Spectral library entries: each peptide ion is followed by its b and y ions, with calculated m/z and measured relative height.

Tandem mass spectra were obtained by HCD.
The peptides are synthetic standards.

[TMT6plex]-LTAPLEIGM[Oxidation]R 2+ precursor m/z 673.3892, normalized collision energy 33
<175.119, 49> <y1>, <343.254, 100> <b1>, <379.176, 5> <y3>, <416.223, 3> <y7(2+)>, <444.302, 50> <b2>,
<492.260, 32> <y4>, <515.339, 88> <b3>, <612.392, 16> <b4>, <621.302, 2> <y5>, <725.476, 23> <b5>,
<831.439, 17> <y7>, <854.518, 89> <b6>, <902.476, 7> <y8>, <967.603, 23> <b7>, <1003.524, 18> <y9>,
<1024.624, 14> <b8>, <1171.659, 2> <b9>

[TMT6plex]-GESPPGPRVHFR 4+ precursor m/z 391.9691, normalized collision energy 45
<175.119, 47> <y1>, <230.127, 1> <y3(2+)>, <287.192, 51> <b1>, <322.187, 12> <y2>, <406.238, 3> <y6(2+)>,
<416.234, 100> <b2>, <434.749, 6> <y7(2+)>, <459.246, 14> <y3>, <483.275, 10> <y8(2+)>, <503.266, 47> <b3>,
<504.277, 9> <b8(2+)>, <558.315, 15> <y4>

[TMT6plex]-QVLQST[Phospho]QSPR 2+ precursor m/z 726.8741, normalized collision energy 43
<175.119, 93> <y1>, <272.172, 40> <y2>, <358.229, 100> <b1>, <359.204, 9> <y3>, <457.297, 69> <b2>,
<487.262, 19> <y4>, <570.381, 49> <b3>, <698.440, 42> <b4>